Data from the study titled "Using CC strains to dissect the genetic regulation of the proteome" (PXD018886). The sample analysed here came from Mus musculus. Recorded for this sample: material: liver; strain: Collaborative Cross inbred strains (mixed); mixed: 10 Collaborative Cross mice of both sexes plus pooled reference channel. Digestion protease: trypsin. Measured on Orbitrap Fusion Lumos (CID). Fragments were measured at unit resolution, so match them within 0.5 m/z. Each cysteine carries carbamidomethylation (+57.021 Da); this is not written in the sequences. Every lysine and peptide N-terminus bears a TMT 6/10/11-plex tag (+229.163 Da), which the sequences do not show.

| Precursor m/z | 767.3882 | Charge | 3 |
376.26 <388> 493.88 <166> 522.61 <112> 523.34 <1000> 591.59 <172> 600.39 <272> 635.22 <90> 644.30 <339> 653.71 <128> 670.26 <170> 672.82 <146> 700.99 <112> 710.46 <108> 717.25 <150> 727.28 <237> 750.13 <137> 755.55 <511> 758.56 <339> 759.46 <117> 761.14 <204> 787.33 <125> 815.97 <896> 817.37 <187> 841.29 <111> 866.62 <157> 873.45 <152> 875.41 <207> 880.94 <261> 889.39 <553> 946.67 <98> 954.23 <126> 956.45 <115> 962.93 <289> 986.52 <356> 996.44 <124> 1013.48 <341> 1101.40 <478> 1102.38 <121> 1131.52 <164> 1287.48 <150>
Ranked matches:
* AANSWNLDWGDNGFFK 0.99
Modified residues: only the fixed ones; Chemical formula: C101[13C]8H152N24[15N]2O29; Calculated mass: 2299.1428 Da; Mass error: +0.0 ppm; Intensity explained: 67%; Bonds covered: 10 of 15; Protein's organism: Mus musculus; Termini: one end was not made by the enzyme; Stretches of unproven order: A1-N6
Marked peaks: [(376.26, "y1"), (493.88, "b7++"), (523.34, "y2"), (600.39, "y8++"), (644.30, "b9++"), (670.26, "y3"), (672.82, "b10++"), (710.46, "y4-NH3"), (727.28, "y4"), (787.33, "b12++"), (815.97, "b13++"), (841.29, "y5"), (873.45, "b6"), (889.39, "b14++"), (956.45, "y6"), (962.93, "b15++"), (986.52, "b7"), (996.44, "y7-NH3"), (1013.48, "y7"), (1101.40, "b8"), (1102.38, "b8 13C"), (1287.48, "b9")]